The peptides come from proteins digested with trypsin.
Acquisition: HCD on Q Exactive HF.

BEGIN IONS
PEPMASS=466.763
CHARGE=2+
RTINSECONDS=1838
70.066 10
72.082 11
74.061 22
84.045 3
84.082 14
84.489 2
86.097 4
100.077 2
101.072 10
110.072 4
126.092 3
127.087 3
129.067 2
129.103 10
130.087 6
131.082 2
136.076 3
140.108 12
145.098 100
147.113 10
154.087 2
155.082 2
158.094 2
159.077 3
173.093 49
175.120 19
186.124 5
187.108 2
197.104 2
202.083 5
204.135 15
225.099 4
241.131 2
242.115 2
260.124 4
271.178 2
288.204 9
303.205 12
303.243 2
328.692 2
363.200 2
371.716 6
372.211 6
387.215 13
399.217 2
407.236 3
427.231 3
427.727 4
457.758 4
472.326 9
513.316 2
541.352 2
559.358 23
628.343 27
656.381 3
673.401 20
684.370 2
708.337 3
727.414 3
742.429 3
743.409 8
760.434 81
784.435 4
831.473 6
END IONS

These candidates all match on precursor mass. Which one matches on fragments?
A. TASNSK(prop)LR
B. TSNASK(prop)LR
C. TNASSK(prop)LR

The peptide is TASNSK(prop)LR (A). Match counts for b and y ions: 9 for A, 5 for B and 5 for C.

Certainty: very likely, 90%
Ions assigned: [(145.10, "a2"), (760.43, "y6"), (173.09, "b2"), (559.36, "y4"), (74.06, "a1"), (673.40, "y5"), (175.12, "y1"), (472.33, "y3"), (288.20, "y2"), (743.41, "y6-NH3"), (831.47, "y7"), (371.72, "y6-H2O²⁺"), (372.21, "y6-NH3²⁺"), (202.08, "SN internal"), (457.76, "parent-H2O²⁺"), (86.10, "Imm-L/I"), (260.12, "b3"), (407.24, "y7-H2O²⁺"), (656.38, "y5-NH3"), (742.43, "y6-H2O"), (159.08, "AS internal"), (131.08, "AS-CO internal"), (242.12, "b3-H2O"), (271.18, "y2-NH3"), (541.35, "y4-H2O"), (155.08, "b2-H2O"), (158.09, "y1-NH3"), (328.69, "y5-NH3²⁺")]